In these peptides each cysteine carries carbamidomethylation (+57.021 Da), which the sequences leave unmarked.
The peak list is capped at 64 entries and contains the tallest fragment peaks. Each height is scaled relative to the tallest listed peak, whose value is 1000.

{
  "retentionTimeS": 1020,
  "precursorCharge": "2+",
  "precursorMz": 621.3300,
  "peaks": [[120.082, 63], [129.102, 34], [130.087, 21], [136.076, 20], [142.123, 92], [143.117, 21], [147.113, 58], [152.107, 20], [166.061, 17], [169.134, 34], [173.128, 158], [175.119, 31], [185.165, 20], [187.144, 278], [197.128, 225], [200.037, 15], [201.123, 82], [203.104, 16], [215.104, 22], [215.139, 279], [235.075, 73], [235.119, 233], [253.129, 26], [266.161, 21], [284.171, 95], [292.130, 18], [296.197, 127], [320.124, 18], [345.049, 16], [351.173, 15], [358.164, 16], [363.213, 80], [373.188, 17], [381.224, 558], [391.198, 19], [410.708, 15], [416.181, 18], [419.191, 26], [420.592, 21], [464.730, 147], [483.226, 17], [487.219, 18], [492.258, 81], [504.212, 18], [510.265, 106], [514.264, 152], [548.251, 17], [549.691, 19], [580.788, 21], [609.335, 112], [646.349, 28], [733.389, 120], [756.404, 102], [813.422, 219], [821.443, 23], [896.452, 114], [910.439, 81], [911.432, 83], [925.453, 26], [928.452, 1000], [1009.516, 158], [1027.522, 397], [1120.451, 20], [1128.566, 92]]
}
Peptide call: LTVN[Deamidated]GFVEPHK
Confidence: confident, 99%
Other possibilities: n/a
Molecular formula: C57H88N14O17
Theoretical neutral mass: 1240.6452 Da
Mass error: +0.2 ppm
Protein's organism: Homo sapiens
Measured neutral mass: 1240.645 Da
What each peak is: imm. F at 120.082; y1-H2O at 129.102; y1-NH3 at 130.087; y1 at 147.113; TV-CO internal at 173.128; a2 at 187.144; b2-H2O at 197.128; TV internal at 201.123; VN[Deamidated] internal at 215.104; b2 at 215.139; PH internal at 235.119; y2-H2O at 266.161; y2 at 284.171; b3-H2O at 296.197; N[Deamidated]GF internal at 320.124; y3-H2O at 363.213; y3 at 381.224; VN[Deamidated]GF internal at 419.191; y8++ at 464.730; y4-H2O at 492.258; y4 at 510.265; y9++ at 514.264; y5 at 609.335; y6 at 756.404; y7 at 813.422; y8-H2O at 910.439; y8-NH3 at 911.432; y8 at 928.452; y9-H2O at 1009.516; y9 at 1027.522; y10 at 1128.566

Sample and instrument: organism=Homo sapiens. Recorded for this sample: run type: fraction series; strain: HEK293; material: cells; fraction: 13. The proteins had been digested by trypsin. For these spectra the fragmentation method was HCD.